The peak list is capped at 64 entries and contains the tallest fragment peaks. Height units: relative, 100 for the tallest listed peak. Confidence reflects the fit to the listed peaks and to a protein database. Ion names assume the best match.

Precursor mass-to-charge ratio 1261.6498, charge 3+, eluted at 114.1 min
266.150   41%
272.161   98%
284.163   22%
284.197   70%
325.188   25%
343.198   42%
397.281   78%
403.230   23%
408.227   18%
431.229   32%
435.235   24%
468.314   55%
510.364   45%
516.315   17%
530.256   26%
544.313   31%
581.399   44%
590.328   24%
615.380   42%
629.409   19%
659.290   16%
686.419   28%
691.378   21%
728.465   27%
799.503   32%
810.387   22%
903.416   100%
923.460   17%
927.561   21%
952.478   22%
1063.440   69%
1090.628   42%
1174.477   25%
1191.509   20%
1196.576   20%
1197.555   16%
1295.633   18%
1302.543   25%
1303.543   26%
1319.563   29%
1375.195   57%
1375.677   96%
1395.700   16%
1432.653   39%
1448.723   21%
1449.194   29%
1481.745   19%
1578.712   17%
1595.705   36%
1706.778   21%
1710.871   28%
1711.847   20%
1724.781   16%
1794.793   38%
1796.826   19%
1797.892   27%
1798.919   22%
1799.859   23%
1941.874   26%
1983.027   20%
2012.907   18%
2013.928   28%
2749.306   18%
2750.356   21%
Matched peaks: 272.161 b3, 1375.677 y24(2+), 343.198 b4, 431.229 internal-PSVF, 544.313 internal-PSVFI, 1449.194 y25(2+), 1710.871 y15, 1797.892 y16, 325.188 b4-H2O, 435.235 y3, 810.387 y6, 2750.356 y24, 691.378 internal-PSVFIF, 1711.847 y30-H2O(2+), 1196.576 y9, 1481.745 y12, 1295.633 y10, 408.227 internal-FIF, 923.460 y7
Top candidate: TVAAPSVFIFPPSDEQLK[+58.0055]SGTASVVC[+57.0215]LLNNFYPR
Match probability: 35%
Alternatives: another sequence or form 65%

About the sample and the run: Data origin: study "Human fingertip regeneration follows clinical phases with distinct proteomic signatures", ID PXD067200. organism=Homo sapiens. Experimental condition: material: wound fluid; clinical group: fingertip amputation wound; treatment: silicone finger cap. Cleaved with trypsin. Source instrument: Q Exactive HF.